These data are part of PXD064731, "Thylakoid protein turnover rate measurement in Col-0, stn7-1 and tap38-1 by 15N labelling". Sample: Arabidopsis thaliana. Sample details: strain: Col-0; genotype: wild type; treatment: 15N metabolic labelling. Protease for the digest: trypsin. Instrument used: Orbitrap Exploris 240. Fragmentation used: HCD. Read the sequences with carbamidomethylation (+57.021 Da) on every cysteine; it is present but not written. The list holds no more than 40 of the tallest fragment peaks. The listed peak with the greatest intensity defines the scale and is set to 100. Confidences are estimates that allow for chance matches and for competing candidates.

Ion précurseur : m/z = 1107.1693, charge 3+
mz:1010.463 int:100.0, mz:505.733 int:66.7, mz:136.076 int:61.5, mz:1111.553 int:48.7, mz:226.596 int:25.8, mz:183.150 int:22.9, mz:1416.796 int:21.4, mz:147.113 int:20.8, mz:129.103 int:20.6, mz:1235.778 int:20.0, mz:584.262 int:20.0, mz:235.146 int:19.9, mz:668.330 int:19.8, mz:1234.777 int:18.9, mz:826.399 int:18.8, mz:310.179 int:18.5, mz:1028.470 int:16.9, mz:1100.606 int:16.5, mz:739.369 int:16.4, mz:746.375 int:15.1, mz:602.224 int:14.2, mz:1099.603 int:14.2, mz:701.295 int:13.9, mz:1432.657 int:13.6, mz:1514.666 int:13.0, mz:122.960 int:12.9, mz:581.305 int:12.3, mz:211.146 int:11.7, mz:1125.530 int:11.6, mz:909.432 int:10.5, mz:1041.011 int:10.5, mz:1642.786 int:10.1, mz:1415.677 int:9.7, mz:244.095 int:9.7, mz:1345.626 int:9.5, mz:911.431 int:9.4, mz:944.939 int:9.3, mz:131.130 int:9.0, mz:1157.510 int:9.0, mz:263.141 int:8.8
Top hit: YVDKYGANVDGYSPIYNENEW[+15.9949]SASGDVYK (0.90)
Mods: oxidation on W21; Molecular formula: C149H207N35O52; Error: +7.0 ppm; Intensity explained: 64%; Bonds covered: 15 of 28; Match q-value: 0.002; Taxon: Arabidopsis thaliana; Observed mass: 3318.486 Da; Order not fixed by the main ion series: Y1-V2, D3-N8, V9-D10, G11-Y12, P14-I15, N17-N19, G25-V27
Peak assignments:
y1-H2O: 129.103
imm(Y): 136.076
y1: 147.113
PI-CO internal: 183.150
PI internal: 211.146
a2: 235.146
NE internal: 244.095
b2: 263.141
y2: 310.179
y9-H2O²⁺: 505.733
y5: 581.305
y6: 668.330
y7: 739.369
y8: 826.399
b8: 911.431
y9-H2O: 1010.463
y9: 1028.470
b10: 1125.530
y10: 1157.510
b12: 1345.626
b13: 1432.657
y13: 1514.666
b15: 1642.786